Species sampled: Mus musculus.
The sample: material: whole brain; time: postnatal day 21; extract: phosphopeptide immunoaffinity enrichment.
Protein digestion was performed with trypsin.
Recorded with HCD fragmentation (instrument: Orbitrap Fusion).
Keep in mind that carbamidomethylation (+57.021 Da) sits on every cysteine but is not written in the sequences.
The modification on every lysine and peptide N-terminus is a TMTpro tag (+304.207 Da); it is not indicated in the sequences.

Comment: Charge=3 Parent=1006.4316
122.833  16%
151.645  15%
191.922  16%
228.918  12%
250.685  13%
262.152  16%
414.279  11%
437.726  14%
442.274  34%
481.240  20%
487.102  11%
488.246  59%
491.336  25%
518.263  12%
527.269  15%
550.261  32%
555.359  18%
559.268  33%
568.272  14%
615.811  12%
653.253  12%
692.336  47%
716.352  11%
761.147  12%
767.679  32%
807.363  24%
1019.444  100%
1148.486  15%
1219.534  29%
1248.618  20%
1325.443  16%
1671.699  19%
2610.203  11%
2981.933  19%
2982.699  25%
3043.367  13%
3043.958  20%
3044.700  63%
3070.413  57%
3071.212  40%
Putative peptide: HIGM(+15.99)DSSSIGS(+79.97)GPGDAEPDDGFPESR
Posterior probability: 0.60
Could also be: HIGM(+15.99)DSSS(+79.97)IGSGPGDAEPDDGFPESR [0.20]; HIGM(+15.99)DSS(+79.97)SIGSGPGDAEPDDGFPESR [0.15]
Too few site-determining ions to place the modification firmly.
Observed mass: 3016.273 Da
Interpreted peaks (top candidate): 262.152 y2+, 414.279 a1+, 437.726 b5++, 442.274 b1+, 481.240 b6++, 488.246 y4+, 555.359 b2+, 559.268 b8-H2O++, 568.272 b8++, 615.811 b9-H2O++, 692.336 y6+, 716.352 b12-H3PO4++, 807.363 y7+, 1019.444 y9+, 1148.486 y10+, 1219.534 y11+, 1248.618 b9+, 1671.699 y17-H3PO4+